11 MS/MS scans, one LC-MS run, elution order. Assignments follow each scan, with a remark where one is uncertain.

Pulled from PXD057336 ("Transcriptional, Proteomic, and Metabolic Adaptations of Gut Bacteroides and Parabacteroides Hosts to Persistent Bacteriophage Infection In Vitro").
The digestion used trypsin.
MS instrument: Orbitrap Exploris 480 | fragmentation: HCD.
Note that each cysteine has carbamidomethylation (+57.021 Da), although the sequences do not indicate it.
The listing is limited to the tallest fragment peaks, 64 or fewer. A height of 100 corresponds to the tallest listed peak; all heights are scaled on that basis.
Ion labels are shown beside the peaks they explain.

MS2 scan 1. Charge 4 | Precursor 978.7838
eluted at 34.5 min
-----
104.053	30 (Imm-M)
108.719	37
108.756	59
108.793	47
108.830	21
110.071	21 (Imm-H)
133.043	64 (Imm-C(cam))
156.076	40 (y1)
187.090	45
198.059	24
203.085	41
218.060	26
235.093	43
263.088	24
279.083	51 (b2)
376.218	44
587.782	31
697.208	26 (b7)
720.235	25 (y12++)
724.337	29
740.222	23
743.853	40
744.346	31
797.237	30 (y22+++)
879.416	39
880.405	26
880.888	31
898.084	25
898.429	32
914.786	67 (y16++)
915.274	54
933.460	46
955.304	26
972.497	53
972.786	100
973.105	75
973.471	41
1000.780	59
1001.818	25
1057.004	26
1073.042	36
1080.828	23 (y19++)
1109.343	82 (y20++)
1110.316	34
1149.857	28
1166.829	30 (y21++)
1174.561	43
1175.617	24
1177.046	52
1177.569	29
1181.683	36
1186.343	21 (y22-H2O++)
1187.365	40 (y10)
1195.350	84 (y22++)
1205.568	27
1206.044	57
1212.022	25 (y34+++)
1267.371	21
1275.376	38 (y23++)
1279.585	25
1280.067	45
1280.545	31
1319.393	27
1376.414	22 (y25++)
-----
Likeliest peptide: MM[Oxidation]SGGGCSCGCDSCGDGCGDGCGDHDHEGCGCGCNH (45%) / M[Oxidation]MSGGGCSCGCDSCGDGCGDGCGDHDHEGCGCGCNH (45%)
The doubt is over which residue is modified.

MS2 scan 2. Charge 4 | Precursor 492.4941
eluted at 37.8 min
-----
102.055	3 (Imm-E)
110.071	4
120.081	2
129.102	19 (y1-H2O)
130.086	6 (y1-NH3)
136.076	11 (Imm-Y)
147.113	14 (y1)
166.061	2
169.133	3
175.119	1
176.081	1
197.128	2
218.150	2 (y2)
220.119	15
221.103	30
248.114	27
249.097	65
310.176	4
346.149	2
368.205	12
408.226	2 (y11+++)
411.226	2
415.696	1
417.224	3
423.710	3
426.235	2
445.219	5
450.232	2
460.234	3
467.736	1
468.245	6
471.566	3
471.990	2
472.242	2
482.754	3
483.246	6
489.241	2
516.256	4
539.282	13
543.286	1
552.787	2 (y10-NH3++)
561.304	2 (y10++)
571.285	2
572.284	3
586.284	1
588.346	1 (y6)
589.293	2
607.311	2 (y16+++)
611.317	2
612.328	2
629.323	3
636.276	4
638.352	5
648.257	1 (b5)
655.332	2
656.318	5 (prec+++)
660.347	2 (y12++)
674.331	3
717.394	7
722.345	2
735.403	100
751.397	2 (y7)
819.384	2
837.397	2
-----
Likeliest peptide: M[Oxidation]EKNEPTQNKYDAALAK (90%)
Monoisotopic mass: 1965.9466 Da; Mass error: +0.4 ppm; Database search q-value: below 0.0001

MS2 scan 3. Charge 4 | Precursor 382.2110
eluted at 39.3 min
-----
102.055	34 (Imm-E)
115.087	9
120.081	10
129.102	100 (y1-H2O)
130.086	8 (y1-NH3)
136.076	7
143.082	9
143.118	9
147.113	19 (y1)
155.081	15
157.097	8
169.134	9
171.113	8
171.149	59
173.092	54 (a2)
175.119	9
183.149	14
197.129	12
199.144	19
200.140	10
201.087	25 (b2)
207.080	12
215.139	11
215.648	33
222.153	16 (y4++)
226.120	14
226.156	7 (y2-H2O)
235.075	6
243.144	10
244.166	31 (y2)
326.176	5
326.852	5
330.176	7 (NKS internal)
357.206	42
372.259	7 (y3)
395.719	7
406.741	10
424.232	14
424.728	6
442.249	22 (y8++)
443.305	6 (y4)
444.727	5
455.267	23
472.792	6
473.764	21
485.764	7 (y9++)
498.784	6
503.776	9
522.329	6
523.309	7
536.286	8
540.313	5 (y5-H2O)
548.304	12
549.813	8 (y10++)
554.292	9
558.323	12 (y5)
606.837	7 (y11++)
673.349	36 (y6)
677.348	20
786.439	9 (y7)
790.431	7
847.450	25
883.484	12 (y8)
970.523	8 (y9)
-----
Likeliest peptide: AELNKSPLDDAKPK (99%)
Monoisotopic mass: 1524.8148 Da; Mass error: +0.1 ppm; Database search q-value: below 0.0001
Apparently also in the isolation window: VVVGIESDKAK (3+), giving b2 at 199.144, y5 at 548.304, y6 at 677.348, y7 at 790.431, y8 at 847.450

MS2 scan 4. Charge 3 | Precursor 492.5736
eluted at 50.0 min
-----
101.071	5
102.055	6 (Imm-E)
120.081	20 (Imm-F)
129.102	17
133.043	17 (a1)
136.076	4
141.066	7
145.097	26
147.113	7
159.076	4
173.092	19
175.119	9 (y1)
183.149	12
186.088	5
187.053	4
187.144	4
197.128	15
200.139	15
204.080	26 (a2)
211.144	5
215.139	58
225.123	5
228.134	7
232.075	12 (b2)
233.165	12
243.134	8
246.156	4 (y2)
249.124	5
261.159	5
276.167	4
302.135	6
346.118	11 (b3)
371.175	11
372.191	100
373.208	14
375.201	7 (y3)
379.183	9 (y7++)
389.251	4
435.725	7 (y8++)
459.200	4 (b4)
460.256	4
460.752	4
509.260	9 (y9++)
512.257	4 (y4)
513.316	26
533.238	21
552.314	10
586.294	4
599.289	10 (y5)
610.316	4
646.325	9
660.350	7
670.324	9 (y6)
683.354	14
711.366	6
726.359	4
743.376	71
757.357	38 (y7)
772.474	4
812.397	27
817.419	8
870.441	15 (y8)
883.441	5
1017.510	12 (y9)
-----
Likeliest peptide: CANIFISASHEAR (99%)
Monoisotopic mass: 1474.6987 Da; Mass error: +0.2 ppm; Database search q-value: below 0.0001
Apparently also in the isolation window: TAEMYLTR (2+), giving b2 at 173.092, y2 at 276.167, b3 at 302.135, y3 at 389.251, y4 at 552.314, y5 at 683.354, y6 at 812.397

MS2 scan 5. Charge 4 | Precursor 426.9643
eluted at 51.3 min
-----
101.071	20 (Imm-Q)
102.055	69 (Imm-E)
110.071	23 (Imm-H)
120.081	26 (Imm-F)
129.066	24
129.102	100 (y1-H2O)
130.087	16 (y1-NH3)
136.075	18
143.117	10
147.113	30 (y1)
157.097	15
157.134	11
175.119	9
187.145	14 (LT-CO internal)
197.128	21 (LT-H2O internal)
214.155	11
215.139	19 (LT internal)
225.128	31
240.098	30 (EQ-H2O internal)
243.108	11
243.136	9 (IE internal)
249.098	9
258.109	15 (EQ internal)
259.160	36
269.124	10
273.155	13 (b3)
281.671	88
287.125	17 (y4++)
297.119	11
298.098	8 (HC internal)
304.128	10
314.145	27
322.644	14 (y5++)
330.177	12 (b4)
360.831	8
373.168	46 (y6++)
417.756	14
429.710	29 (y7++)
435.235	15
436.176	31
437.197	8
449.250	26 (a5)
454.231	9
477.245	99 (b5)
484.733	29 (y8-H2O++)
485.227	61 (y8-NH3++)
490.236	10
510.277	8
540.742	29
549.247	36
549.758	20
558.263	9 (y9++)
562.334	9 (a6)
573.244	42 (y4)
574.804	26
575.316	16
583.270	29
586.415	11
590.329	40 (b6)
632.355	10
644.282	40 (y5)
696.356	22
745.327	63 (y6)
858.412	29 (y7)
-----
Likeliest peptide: SGKGFIEQLTAHCEK (99%)
Monoisotopic mass: 1703.8301 Da; Mass error: -1.2 ppm; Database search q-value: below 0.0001

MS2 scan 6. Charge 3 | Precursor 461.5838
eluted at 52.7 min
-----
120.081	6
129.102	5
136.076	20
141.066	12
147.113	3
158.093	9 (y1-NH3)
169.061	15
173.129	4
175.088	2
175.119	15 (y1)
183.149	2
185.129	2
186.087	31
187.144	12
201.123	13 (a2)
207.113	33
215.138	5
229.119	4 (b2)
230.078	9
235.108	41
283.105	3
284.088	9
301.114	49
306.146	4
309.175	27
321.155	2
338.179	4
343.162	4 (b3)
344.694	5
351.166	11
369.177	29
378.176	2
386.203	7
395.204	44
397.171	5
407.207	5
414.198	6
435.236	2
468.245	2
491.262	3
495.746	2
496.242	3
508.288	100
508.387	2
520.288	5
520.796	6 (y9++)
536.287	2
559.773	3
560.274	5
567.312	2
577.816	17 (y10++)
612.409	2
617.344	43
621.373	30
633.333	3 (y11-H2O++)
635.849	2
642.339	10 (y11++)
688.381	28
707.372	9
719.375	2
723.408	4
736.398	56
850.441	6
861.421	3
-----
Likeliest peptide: VENPRDELAAIR (90%)
Monoisotopic mass: 1381.7314 Da; Mass error: -1.3 ppm; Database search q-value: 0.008
Apparently also in the isolation window: ANDILGYR (2+), giving b2 at 186.087, b3 at 301.114, y3 at 395.204, b4 at 414.198, y4 at 508.288, y5 at 621.373, y6 at 736.398, y7 at 850.441

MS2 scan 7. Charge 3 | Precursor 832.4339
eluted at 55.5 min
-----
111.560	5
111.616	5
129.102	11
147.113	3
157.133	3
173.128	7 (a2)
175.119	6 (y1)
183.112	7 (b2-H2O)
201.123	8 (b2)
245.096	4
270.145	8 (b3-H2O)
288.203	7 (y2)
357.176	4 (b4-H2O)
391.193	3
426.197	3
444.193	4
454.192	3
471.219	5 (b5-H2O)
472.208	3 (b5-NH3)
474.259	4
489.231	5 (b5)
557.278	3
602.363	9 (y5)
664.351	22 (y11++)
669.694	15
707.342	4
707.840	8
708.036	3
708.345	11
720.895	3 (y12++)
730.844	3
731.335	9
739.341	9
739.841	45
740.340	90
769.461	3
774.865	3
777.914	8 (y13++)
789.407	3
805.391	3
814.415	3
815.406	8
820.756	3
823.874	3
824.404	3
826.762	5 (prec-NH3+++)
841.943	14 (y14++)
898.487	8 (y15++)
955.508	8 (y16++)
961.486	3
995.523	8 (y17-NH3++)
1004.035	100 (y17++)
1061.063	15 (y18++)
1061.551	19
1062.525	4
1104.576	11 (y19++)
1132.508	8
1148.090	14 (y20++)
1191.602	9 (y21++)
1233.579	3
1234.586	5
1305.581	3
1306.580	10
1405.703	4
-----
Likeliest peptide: LSSSNPNLQNIPIRDEDGKEIR (99%)
Monoisotopic mass: 2494.2776 Da; Mass error: +0.9 ppm; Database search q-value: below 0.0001

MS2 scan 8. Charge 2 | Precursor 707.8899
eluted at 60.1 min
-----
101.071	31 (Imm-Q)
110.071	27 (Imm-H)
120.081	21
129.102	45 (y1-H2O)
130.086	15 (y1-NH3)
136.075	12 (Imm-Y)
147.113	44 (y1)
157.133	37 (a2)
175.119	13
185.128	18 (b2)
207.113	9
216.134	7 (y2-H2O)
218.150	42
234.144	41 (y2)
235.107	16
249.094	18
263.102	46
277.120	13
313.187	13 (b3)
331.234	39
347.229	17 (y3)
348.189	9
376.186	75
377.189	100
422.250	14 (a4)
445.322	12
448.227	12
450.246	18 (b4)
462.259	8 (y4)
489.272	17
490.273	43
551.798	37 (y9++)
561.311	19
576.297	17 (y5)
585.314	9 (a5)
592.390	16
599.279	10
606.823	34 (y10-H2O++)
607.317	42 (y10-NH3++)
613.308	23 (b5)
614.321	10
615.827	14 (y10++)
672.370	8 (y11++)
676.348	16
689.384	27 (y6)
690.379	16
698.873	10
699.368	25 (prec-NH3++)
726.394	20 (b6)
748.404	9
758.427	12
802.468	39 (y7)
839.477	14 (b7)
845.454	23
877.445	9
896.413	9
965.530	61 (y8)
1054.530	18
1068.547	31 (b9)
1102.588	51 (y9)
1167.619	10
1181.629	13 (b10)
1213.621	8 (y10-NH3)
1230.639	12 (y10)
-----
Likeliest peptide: AIQHYLLNDLSK (99%)
Monoisotopic mass: 1413.7616 Da; Mass error: +2.6 ppm; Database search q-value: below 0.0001

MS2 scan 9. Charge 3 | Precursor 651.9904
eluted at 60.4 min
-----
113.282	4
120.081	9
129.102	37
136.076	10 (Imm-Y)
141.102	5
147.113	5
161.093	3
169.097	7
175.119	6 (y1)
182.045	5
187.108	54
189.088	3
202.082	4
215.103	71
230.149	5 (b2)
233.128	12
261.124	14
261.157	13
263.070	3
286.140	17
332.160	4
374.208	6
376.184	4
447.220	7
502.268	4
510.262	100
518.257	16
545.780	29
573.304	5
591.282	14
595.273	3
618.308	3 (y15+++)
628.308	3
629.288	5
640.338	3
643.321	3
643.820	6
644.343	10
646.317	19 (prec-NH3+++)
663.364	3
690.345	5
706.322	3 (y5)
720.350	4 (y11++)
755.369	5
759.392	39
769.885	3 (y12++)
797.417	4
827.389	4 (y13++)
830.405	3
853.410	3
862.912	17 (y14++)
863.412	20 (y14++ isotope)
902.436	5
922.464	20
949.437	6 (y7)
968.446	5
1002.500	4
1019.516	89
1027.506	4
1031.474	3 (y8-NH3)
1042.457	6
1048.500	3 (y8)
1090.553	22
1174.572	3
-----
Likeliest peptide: TKADVYDLVDKEECLR (90%)
Monoisotopic mass: 1952.9513 Da; Mass error: -1.0 ppm; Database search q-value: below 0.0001
Apparently also in the isolation window: DVAPYLQAADNK (2+), giving y1 at 147.113, b2 at 215.103, y2 at 261.157, b3 at 286.140, y3 at 376.184, y4 at 447.220, y5 at 518.257, y8 at 922.464, y9 at 1019.516, y10 at 1090.553

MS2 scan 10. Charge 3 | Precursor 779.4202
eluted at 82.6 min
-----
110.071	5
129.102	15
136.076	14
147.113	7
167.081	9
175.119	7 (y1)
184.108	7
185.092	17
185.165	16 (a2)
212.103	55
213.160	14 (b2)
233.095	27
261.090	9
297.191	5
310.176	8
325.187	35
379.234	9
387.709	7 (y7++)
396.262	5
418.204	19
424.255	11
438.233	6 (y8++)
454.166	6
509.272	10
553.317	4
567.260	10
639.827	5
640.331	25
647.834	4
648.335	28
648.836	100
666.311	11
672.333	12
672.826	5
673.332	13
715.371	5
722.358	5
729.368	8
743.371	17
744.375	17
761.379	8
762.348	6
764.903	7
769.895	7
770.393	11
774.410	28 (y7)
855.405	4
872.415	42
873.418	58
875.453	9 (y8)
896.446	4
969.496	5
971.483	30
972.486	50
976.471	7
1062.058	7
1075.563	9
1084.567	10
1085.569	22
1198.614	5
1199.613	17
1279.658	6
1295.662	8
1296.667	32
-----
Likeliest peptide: IVLTDFSDKEISLTPTQVSSR (90%)
Monoisotopic mass: 2335.2271 Da; Mass error: +5.0 ppm; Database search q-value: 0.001
Apparently also in the isolation window: EMPNLVEAYAQYK (2+), giving y1 at 147.113, b2 at 261.090, y2 at 310.176, y4 at 509.272, y5 at 672.333, y6 at 743.371, y7 at 872.415, y8 at 971.483, y9 at 1084.567, y10 at 1198.614, y11 at 1295.662

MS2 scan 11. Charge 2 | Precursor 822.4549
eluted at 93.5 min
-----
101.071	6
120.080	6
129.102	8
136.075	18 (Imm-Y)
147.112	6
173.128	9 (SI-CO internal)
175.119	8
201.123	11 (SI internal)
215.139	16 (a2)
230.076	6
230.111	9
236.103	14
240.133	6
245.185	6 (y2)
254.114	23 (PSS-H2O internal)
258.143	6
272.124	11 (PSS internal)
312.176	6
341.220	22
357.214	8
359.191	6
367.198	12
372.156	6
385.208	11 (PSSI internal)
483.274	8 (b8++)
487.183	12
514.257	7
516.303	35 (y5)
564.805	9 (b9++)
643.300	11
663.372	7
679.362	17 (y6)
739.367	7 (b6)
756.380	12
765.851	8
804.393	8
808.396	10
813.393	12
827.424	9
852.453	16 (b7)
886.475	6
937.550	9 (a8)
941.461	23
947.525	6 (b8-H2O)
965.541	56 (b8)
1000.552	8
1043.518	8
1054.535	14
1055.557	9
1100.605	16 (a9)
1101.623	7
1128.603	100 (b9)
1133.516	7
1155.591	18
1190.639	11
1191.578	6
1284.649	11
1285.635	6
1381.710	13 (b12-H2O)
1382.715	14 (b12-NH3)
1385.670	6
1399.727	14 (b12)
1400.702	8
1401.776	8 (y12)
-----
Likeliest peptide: EIPRNEIIYPSSII (90%)
Monoisotopic mass: 1642.8930 Da; Mass error: +1.4 ppm; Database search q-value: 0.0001